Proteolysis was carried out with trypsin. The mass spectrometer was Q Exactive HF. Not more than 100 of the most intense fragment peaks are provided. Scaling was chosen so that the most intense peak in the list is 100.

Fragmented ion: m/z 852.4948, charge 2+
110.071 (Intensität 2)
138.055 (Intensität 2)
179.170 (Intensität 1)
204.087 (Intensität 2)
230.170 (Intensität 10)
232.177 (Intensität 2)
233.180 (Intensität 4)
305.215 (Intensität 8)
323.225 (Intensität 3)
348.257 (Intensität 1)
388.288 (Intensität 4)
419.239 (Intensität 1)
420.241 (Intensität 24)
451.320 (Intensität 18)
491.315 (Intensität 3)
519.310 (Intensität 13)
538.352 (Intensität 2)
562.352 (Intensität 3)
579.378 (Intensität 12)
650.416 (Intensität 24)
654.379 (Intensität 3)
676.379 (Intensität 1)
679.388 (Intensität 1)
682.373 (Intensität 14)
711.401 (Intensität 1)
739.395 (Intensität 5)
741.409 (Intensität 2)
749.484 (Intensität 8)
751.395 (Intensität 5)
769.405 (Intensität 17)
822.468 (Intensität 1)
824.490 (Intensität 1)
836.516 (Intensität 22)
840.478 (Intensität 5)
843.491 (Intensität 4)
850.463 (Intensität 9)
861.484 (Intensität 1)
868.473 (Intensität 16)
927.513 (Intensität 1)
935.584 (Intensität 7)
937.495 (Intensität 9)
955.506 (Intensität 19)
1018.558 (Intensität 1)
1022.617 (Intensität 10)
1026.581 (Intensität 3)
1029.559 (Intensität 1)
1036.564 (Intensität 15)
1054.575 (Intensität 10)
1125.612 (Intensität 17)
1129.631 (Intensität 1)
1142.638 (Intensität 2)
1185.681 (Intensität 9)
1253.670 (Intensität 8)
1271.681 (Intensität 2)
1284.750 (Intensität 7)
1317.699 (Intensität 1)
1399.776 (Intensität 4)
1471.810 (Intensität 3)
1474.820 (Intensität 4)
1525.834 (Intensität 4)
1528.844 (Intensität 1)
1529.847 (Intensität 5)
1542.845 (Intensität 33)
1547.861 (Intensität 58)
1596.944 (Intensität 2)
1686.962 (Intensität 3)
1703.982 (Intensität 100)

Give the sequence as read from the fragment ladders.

The precursor at m/z 852.4948 with charge 2+ has a neutral mass of 1702.975 Da.

y series, read from the C-terminus, beginning at water plus a proton (19.018):
y1 451.320: +432.302 = K(+304.21)
y2 579.378: +128.058 = Q
y3 650.416: +71.038 = A
y4 749.484: +99.068 = V
y5 836.516: +87.032 = S
y6 935.584: +99.068 = V
y7 1022.617: +87.033 = S
y8 1185.681: +163.064 = Y
y9 1284.750: +99.069 = V
Gap between the last y ion and the whole peptide (MH+): 419.23 = D with the terminal +304.21

The b-ion series, read from the N-terminus, with a start of 1.007 (one proton):
b1 420.241: +419.234 = D with the terminal +304.21
b2 519.310: +99.069 = V
b3 682.373: +163.063 = Y
b4 769.405: +87.032 = S
b5 868.473: +99.068 = V
b6 955.506: +87.033 = S
b7 1054.575: +99.069 = V
b8 1125.612: +71.037 = A
b9 1253.670: +128.058 = Q
MH+ less water exceeds the last b ion by 432.30, corresponding to K(+304.21)

The match is the peptide (tmtpro)-DVYSVSVAQK(tmtpro). Its calculated mass is 1702.975 Da.

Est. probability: 0.99
Assignments: 451.320: y1 | 579.378: y2 | 650.416: y3 | 749.484: y4 | 836.516: y5 | 935.584: y6 | 1022.617: y7 | 1185.681: y8 | 1284.750: y9 | 420.241: b1 | 519.310: b2 | 682.373: b3 | 769.405: b4 | 868.473: b5 | 955.506: b6 | 1054.575: b7 | 1125.612: b8 | 1253.670: b9 | 562.352: y2-NH3 | 751.395: b4-H2O | 850.463: b5-H2O | 937.495: b6-H2O | 1036.564: b7-H2O | 491.315: a2 | 654.379: a3 | 741.409: a4 | 840.478: a5 | 927.513: a6 | 1026.581: a7 | 843.491: precursor-H2O^2 | 1703.982: precursor | 305.215: whole tag